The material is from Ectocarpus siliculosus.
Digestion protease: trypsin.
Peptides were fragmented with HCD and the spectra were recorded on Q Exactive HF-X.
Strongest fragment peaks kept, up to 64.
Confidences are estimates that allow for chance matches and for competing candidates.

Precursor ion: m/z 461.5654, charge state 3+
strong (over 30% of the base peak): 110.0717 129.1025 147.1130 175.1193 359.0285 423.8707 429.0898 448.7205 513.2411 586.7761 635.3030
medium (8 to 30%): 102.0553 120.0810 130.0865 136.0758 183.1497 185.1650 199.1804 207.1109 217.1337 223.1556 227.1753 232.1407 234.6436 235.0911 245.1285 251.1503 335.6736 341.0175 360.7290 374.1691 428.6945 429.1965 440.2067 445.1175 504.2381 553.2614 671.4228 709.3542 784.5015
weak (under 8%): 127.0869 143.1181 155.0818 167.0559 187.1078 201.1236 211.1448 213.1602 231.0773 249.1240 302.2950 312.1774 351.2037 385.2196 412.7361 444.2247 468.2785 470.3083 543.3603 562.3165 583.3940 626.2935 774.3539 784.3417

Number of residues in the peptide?
Its length is 11 residues.

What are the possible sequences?
LPFEPESDRHR
Probability: 0.99
Also possible: n/a

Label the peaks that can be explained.
102.0553 immonium E, 110.0717 immonium H, 120.0810 immonium F, 175.1193 y1, 183.1497 a2, 211.1448 b2, 234.6436 y3 2+, 312.1774 y2, 335.6736 y5 2+, 374.1691 internal-PFE, 423.8707 y10 3+, 440.2067 y7-NH3 2+, 448.7205 y7 2+, 468.2785 y3, 504.2381 y8-H2O 2+, 513.2411 y8 2+, 586.7761 y9 2+, 626.2935 y10-H2O 2+, 635.3030 y10 2+